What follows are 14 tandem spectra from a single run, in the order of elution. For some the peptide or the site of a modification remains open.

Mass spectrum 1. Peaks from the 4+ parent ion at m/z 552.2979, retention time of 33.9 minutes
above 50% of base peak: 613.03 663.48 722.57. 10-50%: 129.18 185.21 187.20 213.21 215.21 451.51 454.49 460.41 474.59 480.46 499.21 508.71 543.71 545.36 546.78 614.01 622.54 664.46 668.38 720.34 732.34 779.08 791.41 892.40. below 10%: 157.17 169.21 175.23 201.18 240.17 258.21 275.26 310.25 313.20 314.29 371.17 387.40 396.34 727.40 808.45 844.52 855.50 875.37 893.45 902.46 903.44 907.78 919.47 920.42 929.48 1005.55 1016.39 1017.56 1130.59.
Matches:
1) RTIKDLQEEVSNLYNNIR as its M+1 isotope (0.50)
Precursor neutral mass: 2205.162 Da (M+1 peak)
Peak identities:
- 129.18: a1
- 157.17: y1-H2O
- 175.23: y1
- 240.17: b2-H2O
- 258.21: b2
- 371.17: b3
- 499.21: b4 or y4-NH3
- 546.78: y9(2+)
- 727.40: b6
- 855.50: b7
- 902.46: b15(2+)

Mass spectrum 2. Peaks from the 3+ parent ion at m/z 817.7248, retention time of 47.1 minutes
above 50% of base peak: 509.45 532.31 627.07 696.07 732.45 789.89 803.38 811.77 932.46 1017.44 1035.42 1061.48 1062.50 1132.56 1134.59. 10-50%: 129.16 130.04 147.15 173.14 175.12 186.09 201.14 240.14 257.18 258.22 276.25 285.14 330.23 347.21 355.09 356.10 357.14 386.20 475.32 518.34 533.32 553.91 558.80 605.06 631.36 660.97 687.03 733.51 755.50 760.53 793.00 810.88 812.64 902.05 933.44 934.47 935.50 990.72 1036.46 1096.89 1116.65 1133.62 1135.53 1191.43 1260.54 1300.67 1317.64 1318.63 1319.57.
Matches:
1) VTVD[Dehydrated]HAEEATVGQAEEATVGQAEK (0.65)
2) VTVDHAEE[Dehydrated]ATVGQAEEATVGQAEK (0.10)
3) VTVDHAE[Dehydrated]EATVGQAEEATVGQAEK (0.10)
Localization is not certain.
Precursor neutral mass: 2450.153 Da
Peak identities for the leading candidate:
- 129.16: y1-H2O
- 147.15: y1
- 173.14: a2
- 201.14: b2
- 276.25: y2
- 330.23: y3-NH3
- 347.21: y3
- 475.32: y4
- 518.34: b10(2+)
- 532.31: y5
- 533.32: y5 iso1
- 631.36: y6
- 687.03: b14-H2O(2+)
- 696.07: b14(2+)
- 732.45: y7
- 733.51: y7 iso1
- 760.53: b15(2+)
- 803.38: y8
- 811.77: precursor-H2O(3+)
- 902.05: b18-H2O(2+)
- 932.46: y9
- 933.44: y9 iso1
- 934.47: b9
- 935.50: b9 iso1
- 1017.44: b10-H2O
- 1035.42: b10
- 1036.46: b10 iso1
- 1061.48: y10
- 1062.50: y10 iso1
- 1132.56: y11
- 1133.62: y11 iso1
- 1134.59: b11
- 1135.53: b11 iso1
- 1191.43: b12
- 1260.54: y12
- 1317.64: y13
- 1318.63: y13 iso1
- 1319.57: b13

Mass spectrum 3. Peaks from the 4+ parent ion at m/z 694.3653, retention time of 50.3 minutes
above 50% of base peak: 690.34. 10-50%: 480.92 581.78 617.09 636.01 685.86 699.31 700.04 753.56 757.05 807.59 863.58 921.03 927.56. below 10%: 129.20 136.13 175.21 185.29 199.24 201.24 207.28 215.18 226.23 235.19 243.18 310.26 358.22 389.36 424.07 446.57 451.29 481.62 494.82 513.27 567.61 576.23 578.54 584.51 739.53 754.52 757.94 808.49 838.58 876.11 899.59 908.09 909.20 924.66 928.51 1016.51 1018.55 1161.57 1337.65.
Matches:
1) LAGRDLLSTPHTN[Deamidated]GAPPDSGFLRPQR (0.85)
Chemical formula: C120H192N38O38
Calculated monoisotopic mass: 2773.4260 Da
Precursor neutral mass: 2773.432 Da
Peak identities:
- 480.92: y8(2+)
- 567.61: b17(3+)
- 581.78: b11(2+)
- 584.51: y16(3+)
- 617.09: y17(3+)
- 699.31: y13(2+)
- 739.53: b7
- 753.56: b15(2+)
- 757.05: y14(2+)
- 807.59: y15(2+)
- 876.11: y16(2+)
- 908.09: b18(2+)
- 924.66: y17(2+)
- 927.56: b9
- 928.51: b9 iso1

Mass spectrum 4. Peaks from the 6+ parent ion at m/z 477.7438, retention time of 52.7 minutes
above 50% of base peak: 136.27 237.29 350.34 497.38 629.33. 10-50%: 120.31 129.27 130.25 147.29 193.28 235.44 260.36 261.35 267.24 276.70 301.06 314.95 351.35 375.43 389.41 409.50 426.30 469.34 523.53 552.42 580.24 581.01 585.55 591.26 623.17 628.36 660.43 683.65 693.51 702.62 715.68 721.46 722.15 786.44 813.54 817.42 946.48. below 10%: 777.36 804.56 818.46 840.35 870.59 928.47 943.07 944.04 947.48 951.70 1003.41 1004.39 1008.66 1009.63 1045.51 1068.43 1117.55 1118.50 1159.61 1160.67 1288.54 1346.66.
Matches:
1) VHLFMAGGYDDRIPENVEHYKELK as its M+1 isotope (0.99)
Chemical formula: C129H194N34O38S
Calculated monoisotopic mass: 2859.4014 Da
Precursor neutral mass: 2860.419 Da (M+1 peak)
Peak identities:
- 120.31: imm. F
- 129.27: y1-H2O
- 136.27: imm. Y
- 147.29: y1
- 237.29: b2
- 260.36: y2
- 314.95: b5(2+)
- 350.34: b3
- 351.35: b3 iso1
- 389.41: y3
- 409.50: y6(2+)
- 497.38: b4
- 523.53: y8(2+)
- 552.42: y13(3+)
- 628.36: b5
- 629.33: y15(3+)
- 683.65: y16(3+)
- 693.51: y11(2+)
- 702.62: y17(3+)
- 813.54: b8
- 943.07: y15(2+)
- 946.48: y7
- 947.48: y7 iso1
- 1117.55: y19(2+)
- 1159.61: y9
- 1160.67: y9 iso1

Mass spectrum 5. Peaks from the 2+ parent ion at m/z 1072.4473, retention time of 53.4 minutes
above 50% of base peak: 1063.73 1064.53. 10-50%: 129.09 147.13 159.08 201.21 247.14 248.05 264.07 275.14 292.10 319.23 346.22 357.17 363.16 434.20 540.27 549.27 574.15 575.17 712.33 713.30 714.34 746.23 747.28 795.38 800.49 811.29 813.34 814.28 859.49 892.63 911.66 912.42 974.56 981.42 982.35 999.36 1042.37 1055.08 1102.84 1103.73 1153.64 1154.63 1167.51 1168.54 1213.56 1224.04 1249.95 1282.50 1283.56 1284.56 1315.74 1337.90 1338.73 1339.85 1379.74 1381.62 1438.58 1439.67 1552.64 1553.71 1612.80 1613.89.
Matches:
1) QYANDNGVDGE[Dehydrated]WTYDDATK (0.65)
2) QYANDNGVD[Dehydrated]GEWTYDDATK (0.20)
Localization is not certain.
Precursor neutral mass: 2142.880 Da
Peak identities for the leading candidate:
- 129.09: y1-H2O
- 147.13: y1
- 159.08: imm. W
- 264.07: a2
- 275.14: b2-NH3
- 292.10: b2
- 319.23: y3
- 346.22: b3-NH3
- 363.16: b3
- 434.20: y4
- 549.27: y5
- 574.15: b5-H2O
- 575.17: b5-NH3
- 712.33: y6
- 713.30: y6 iso1
- 746.23: b7-NH3
- 795.38: y7-H2O
- 813.34: y7
- 814.28: y7 iso1
- 981.42: y8-H2O
- 999.36: y8
- 1063.73: precursor-H2O(2+)
- 1167.51: y10
- 1282.50: y11
- 1283.56: y11 iso1
- 1381.62: y12
- 1438.58: y13
- 1439.67: y13 iso1
- 1552.64: y14

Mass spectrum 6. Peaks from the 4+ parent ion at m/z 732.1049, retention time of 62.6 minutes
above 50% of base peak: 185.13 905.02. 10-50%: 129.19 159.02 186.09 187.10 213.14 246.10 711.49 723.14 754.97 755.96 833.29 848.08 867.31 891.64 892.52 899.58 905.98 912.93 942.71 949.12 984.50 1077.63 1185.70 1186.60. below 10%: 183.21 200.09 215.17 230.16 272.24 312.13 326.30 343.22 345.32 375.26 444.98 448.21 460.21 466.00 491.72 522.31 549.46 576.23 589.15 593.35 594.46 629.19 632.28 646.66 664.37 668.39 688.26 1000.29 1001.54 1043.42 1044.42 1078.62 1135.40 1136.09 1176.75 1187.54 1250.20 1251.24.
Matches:
1) VIITKTDADADSWSEIREDDAAFEAR as its M+1 isotope (0.99)
Chemical formula: C125H194N34O47
Calculated monoisotopic mass: 2923.3836 Da
Precursor neutral mass: 2924.390 Da (M+1 peak)
Peak identities:
- 159.02: imm. W
- 185.13: a2
- 213.14: b2
- 246.10: y2
- 326.30: b3
- 375.26: y3
- 522.31: y4
- 576.23: y5-NH3
- 593.35: y5
- 664.37: y6
- 711.49: y12(2+)
- 754.97: y13(2+)
- 848.08: y14(2+)
- 867.31: y23(3+)
- 891.64: y15(2+)
- 905.02: y24(3+)
- 942.71: b17-H2O(2+) or y25(3+)
- 949.12: y16(2+)
- 984.50: y17(2+)
- 1077.63: y19(2+)
- 1185.70: y21(2+)

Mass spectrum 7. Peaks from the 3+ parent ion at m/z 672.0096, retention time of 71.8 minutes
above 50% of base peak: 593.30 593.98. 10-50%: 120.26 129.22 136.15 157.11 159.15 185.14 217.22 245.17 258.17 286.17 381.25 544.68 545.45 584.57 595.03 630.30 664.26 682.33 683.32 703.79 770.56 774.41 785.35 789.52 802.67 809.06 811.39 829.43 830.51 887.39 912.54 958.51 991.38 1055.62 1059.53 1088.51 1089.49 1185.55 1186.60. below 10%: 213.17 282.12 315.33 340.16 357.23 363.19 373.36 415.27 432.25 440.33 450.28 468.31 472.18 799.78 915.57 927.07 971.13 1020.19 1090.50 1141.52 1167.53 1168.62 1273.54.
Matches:
1) DTPKGAGRAAPASSSNATTPR as its M+1 isotope (0.30)
Precursor neutral mass: 2013.007 Da (M+1 peak)
Peak identities:
- 157.11: y1-H2O
- 217.22: b2
- 373.36: y3
- 544.68: y11(2+)
- 545.45: y5
- 770.56: b17(2+)
- 991.38: y10
- 1088.51: y11
- 1089.49: y11 iso1
- 1141.52: y12-H2O

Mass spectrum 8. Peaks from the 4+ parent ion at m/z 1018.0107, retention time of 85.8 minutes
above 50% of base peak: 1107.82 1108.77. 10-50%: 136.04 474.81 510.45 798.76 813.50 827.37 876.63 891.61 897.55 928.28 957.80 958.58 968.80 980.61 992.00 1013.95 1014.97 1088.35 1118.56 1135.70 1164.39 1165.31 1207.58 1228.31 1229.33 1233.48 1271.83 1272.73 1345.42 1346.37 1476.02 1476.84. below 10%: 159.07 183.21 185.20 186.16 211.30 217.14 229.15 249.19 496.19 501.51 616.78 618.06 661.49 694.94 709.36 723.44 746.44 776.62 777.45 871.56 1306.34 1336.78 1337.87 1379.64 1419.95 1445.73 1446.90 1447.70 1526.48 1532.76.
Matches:
1) YRQENQEAVGGFFSQIGELYVVHHLWAYKDLQSR as its M+1 isotope (0.99)
Chemical formula: C186H271N51O53
Calculated monoisotopic mass: 4067.0078 Da
Precursor neutral mass: 4068.014 Da (M+1 peak)
Peak identities:
- 136.04: imm. Y
- 159.07: imm. W
- 474.81: b7(2+)
- 510.45: b8(2+)
- 616.78: b11(2+)
- 746.44: y6
- 776.62: y19(3+)
- 777.45: y12(2+)
- 871.56: b15(2+)
- 876.63: y14(2+)
- 897.55: y22(3+)
- 928.28: b16(2+)
- 980.61: y8
- 1107.82: y18(2+)
- 1118.56: b9
- 1164.39: y19(2+)
- 1228.31: y20(2+)
- 1271.83: y21(2+)
- 1345.42: y22(2+)
- 1379.64: b12
- 1447.70: y24(2+)
- 1476.02: y25(2+)
- 1526.48: b13

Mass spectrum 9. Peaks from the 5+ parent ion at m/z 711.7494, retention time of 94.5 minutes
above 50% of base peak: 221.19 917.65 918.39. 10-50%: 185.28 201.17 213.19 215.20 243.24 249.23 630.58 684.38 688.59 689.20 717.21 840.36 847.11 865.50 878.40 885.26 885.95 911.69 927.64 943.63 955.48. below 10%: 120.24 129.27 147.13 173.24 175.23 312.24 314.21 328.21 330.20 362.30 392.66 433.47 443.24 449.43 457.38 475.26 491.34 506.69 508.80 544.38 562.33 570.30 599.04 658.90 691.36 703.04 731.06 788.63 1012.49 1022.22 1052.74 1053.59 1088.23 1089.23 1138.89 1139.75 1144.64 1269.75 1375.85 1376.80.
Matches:
1) TFLEAELPDDFTAHLFMSFSNKFPHSSPNVK as its M+1 isotope (0.99)
Chemical formula: C164H237N39O48S
Calculated monoisotopic mass: 3552.7024 Da
Precursor neutral mass: 3553.711 Da (M+1 peak)
Peak identities:
- 120.24: imm. F
- 147.13: y1
- 221.19: a2
- 249.23: b2
- 362.30: b3
- 433.47: y8(2+)
- 457.38: y4
- 491.34: b4
- 506.69: y9(2+)
- 544.38: y5
- 562.33: b5
- 691.36: b6
- 788.63: y14(2+)
- 847.11: y22(3+)
- 865.50: y8
- 885.26: y23(3+)
- 917.65: y24(3+)
- 918.39: y16-H2O(2+)
- 927.64: y16(2+)
- 955.48: y25(3+)
- 1012.49: y9
- 1052.74: y18(2+)
- 1088.23: y19(2+)
- 1138.89: y20(2+)
- 1269.75: y22(2+)
- 1375.85: y24(2+)

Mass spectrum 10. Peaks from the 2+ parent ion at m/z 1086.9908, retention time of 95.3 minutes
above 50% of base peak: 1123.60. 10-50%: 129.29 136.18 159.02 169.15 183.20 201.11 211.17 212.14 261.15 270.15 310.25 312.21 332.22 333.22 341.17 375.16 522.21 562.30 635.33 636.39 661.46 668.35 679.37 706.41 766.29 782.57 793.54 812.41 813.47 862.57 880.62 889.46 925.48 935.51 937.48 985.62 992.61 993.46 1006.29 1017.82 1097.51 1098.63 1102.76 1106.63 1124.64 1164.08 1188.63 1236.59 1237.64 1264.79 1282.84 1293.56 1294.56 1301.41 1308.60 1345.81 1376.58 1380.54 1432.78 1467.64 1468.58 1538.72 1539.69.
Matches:
1) SN[Deamidated]GDFLASSGLWTAESDTWK (0.95)
Chemical formula: C96H137N23O35
Calculated monoisotopic mass: 2171.9647 Da
Precursor neutral mass: 2171.967 Da
Peak identities:
- 159.02: imm. W
- 333.22: y2
- 375.16: b4
- 522.21: b5
- 635.33: b6
- 636.39: y5
- 706.41: b7
- 793.54: b8
- 862.57: b9-H2O
- 880.62: b9
- 937.48: y8 or b10
- 1123.60: y9
- 1124.64: y9 iso1
- 1236.59: y10 or b12
- 1293.56: y11
- 1294.56: y11 iso1
- 1380.54: y12
- 1467.64: y13
- 1468.58: y13 iso1
- 1538.72: y14
- 1539.69: y14 iso1

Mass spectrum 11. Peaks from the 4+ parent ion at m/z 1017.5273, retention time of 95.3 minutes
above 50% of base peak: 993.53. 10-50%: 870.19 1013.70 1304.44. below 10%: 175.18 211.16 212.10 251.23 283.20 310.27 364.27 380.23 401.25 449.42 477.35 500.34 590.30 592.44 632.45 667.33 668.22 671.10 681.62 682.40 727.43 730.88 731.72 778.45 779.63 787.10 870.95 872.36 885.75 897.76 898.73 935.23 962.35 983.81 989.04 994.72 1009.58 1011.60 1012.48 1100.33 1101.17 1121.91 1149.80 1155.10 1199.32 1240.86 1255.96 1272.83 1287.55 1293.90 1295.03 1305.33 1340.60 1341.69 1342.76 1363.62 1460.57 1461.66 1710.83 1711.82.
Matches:
1) HLEKVAS[Phospho]EEEEVPLVVYLKENAALLTANGLHLSQSR (0.85)
Chemical formula: C176H289N48O60P
Calculated monoisotopic mass: 4066.0776 Da
Precursor neutral mass: 4066.080 Da
Peak identities:
- 175.18: y1
- 251.23: b2
- 380.23: b3
- 477.35: y4
- 592.44: y11(2+)
- 632.45: b11-H3PO4(2+)
- 681.62: b11(2+) or b12-H3PO4(2+)
- 727.43: y6
- 779.63: b13(2+)
- 870.19: y24(3+)
- 935.23: b16(2+)
- 989.04: y27(3+)
- 1009.58: y19-H2O(2+)
- 1011.60: y9
- 1012.48: y9 iso1
- 1100.33: y20(2+)
- 1149.80: y21(2+)
- 1199.32: y22(2+)
- 1255.96: y23(2+)
- 1304.44: y24(2+)
- 1460.57: b12
- 1461.66: b12 iso1

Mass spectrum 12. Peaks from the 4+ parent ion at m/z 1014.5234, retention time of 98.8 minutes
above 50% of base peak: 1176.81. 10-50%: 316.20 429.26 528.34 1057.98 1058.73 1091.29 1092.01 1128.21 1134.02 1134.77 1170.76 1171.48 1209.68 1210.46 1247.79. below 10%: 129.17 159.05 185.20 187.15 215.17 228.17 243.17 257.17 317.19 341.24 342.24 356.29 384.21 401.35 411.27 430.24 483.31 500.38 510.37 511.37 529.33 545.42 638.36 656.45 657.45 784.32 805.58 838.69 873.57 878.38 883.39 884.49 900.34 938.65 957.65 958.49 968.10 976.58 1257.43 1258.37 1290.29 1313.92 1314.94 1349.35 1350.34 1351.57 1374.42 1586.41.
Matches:
1) SVELVQQVDEDDAIYHVISPALSGNTKPQDFVILASR as its M+1 isotope (0.75)
2) SVELVQQ[Deamidated]VDEDDAIYHVISPALSGNTKPQDFVILASR (0.05)
Precursor neutral mass: 4054.064 Da (M+1 peak)
Peak identities for the leading candidate:
- 159.05: a2
- 187.15: b2
- 316.20: b3
- 401.35: a4
- 411.27: b4-H2O
- 429.26: b4
- 430.24: b4 iso1
- 500.38: a5
- 510.37: b5-H2O
- 511.37: b5-H2O iso1
- 528.34: b5
- 529.33: b5 iso1
- 656.45: b6
- 805.58: y7
- 838.69: y23(3+)
- 883.39: b8
- 884.49: b8 iso1
- 957.65: y18(2+)
- 976.58: y27(3+)
- 1057.98: y20(2+) or y29(3+)
- 1091.29: y30(3+)
- 1134.02: y31(3+)
- 1209.68: y33(3+)
- 1257.43: y23(2+)
- 1290.29: y35(3+)
- 1349.35: y25(2+)

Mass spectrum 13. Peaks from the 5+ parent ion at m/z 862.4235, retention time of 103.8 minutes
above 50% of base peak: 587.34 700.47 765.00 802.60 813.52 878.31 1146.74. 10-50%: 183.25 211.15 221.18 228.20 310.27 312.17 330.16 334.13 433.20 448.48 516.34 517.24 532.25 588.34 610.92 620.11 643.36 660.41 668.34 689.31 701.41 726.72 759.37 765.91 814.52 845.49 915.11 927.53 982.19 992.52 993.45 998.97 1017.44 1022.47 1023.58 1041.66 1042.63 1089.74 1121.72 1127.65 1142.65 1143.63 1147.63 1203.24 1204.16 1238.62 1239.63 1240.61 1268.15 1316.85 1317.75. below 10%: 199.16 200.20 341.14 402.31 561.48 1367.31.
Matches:
1) NRSPNKEIYCHMTCATDTNNIQVVFDAVTDIIIAN[Deamidated]NLR (0.35)
2) NRSPNKEIYCHMTCATDTNNIQVVFDAVTDIIIANN[Deamidated]LR (0.05)
3) N[Deamidated]RSPNKEIYCHMTCATDTNNIQVVFDAVTDIIIANNLR (0.05)
4) NRSPNKEIYCHMTCATDTNNIQVVFDAVTDIIIANNLR as its M+1 isotope (0.05)
Precursor neutral mass: 4307.081 Da
Peak identities for the leading candidate:
- 228.20: b4(2+)
- 330.16: a3
- 341.14: b3-NH3
- 402.31: y3
- 927.53: y8
- 1089.74: b29(3+)
- 1268.15: b22(2+)
- 1367.31: b24(2+)

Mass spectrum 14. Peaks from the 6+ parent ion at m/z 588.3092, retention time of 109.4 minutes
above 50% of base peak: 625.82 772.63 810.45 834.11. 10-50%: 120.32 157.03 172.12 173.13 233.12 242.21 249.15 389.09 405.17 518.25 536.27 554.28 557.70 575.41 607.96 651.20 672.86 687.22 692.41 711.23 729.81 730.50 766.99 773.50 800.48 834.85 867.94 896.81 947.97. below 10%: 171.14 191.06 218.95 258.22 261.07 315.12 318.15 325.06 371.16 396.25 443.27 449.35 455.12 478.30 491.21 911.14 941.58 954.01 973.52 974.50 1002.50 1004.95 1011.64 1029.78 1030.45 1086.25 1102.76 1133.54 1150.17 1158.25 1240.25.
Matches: none found
Precursor neutral mass: 3523.812 Da

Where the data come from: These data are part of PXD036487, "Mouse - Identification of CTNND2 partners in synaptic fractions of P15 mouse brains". Sampled organism(s): Mus musculus. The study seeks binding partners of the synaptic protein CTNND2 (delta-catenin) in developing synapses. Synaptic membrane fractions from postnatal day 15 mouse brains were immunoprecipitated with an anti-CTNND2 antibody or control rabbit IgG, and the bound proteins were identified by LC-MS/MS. Recorded for this sample: strain: Swiss; material: brain synaptic membrane fraction; time: postnatal day 15. The protein sample was treated with trypsin for digestion. Mass spectrometer Orbitrap Fusion, fragmentation HCD. The fragment scans are low resolution (about ±0.5 m/z).